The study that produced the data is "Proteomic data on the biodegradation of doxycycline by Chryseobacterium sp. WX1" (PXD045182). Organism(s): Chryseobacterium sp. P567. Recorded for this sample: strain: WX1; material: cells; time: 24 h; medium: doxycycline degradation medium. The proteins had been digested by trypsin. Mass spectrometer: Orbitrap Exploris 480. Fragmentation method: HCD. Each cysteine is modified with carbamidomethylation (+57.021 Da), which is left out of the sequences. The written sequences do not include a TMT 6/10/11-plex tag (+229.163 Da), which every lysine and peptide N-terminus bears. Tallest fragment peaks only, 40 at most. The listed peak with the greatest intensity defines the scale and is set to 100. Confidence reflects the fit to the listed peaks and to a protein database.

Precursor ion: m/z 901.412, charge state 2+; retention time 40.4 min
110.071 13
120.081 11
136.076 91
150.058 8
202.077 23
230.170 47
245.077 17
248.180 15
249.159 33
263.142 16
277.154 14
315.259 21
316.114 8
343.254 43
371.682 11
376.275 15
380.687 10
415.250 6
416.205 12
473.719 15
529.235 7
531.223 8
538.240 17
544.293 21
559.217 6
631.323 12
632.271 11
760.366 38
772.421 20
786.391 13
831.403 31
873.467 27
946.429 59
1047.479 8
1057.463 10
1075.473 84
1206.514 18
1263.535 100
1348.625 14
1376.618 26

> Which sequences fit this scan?
GQESEADEMGLYLM (0.99)

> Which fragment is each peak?
Y immonium (136.076); y1 (150.058); whole tag (230.170); internal DE (245.077); internal LY-CO (249.159); y2 (263.142); internal LY (277.154); internal EAD (316.114); b2 (415.250); b3 (544.293); b4 (631.323); b5 (760.366); b6 (831.403); b7 (946.429); a8 (1047.479); b8-H2O (1057.463); b8 (1075.473); b9 (1206.514); b10 (1263.535); a11 (1348.625); b11 (1376.618)

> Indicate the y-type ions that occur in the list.
y1 and y2.

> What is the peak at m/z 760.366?
Identity of m/z 760.366: b5 - the first 5 residues (GQESE), charge 1+.